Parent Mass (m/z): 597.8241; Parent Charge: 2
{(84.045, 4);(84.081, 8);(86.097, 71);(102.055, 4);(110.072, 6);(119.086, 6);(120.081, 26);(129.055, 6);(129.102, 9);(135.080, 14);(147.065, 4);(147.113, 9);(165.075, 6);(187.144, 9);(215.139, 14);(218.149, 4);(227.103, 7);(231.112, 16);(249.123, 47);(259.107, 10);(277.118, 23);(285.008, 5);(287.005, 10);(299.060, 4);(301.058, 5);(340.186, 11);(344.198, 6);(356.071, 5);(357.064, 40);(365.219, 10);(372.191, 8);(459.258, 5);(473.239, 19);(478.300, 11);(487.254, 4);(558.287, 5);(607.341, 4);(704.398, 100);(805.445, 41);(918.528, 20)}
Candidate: EFITPELFAK
Confidence: firm, 99%
Alternatives: none close
Formula: C58H87N11O16 | Error: +0.4 ppm | Intensity explained: 78% | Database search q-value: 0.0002 | Taxon: Flavobacterium johnsoniae | Precursor neutral mass: 1193.634 Da
Peak assignments: 147.113 is y(1); 218.149 is y(2); 365.219 is y(3); 478.300 is y(4); 607.341 is y(5); 704.398 is y(6); 805.445 is y(7); 918.528 is y(8); 277.118 is b(2); 129.102 is y(1)-H2O; 259.107 is b(2)-H2O; 372.191 is b(3)-H2O; 473.239 is b(4)-H2O; 102.055 is a(1); 249.123 is a(2); 187.144 is IT-CO internal; 215.139 is IT internal; 227.103 is PE internal; 340.186 is PEL internal; 459.258 is FITP internal; 487.254 is PELF internal; 558.287 is PELFA internal; 84.045 is Imm-E-H2O; 84.081 is Imm-K-NH3; 86.097 is Imm-L/I; 120.081 is Imm-F

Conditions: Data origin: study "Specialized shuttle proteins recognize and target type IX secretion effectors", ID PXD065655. Sample organism: Flavobacterium johnsoniae. Recorded for this sample: strain: CJ1827 (streptomycin-resistant derivative of ATCC 17061); material: cell lysate; medium: Casitone Yeast Extract (CYE); extract: anti-GFP co-immunoprecipitation after DSSO cross-linking. The proteins were cleaved with trypsin. MS/MS acquired on Q Exactive Plus. Note that fragments of known charge are reported as if singly charged.